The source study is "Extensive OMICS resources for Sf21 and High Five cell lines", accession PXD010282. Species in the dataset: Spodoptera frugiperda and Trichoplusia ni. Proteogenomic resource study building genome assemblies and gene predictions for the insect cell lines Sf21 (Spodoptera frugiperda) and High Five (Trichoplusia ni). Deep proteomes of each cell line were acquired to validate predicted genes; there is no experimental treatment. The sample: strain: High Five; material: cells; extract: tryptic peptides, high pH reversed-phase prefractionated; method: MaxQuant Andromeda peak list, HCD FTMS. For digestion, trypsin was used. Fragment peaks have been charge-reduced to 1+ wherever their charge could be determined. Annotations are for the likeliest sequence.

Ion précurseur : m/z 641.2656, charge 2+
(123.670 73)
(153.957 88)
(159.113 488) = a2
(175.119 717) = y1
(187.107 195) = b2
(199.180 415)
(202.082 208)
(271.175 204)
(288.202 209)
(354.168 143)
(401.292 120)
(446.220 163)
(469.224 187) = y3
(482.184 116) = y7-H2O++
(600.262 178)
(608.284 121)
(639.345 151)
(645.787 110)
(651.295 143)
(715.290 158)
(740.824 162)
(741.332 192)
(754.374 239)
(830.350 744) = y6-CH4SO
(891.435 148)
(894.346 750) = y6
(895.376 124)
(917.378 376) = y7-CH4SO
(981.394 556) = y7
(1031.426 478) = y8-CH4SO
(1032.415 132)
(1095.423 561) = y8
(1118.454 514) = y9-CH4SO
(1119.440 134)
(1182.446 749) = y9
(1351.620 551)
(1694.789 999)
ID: VSNSYDM[+15.9949]FM[+15.9949]R, high
Calculated monoisotopic mass: 1280.5166 Da; Cleavages seen: 6 of 9; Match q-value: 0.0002; Measured neutral mass: 1280.517 Da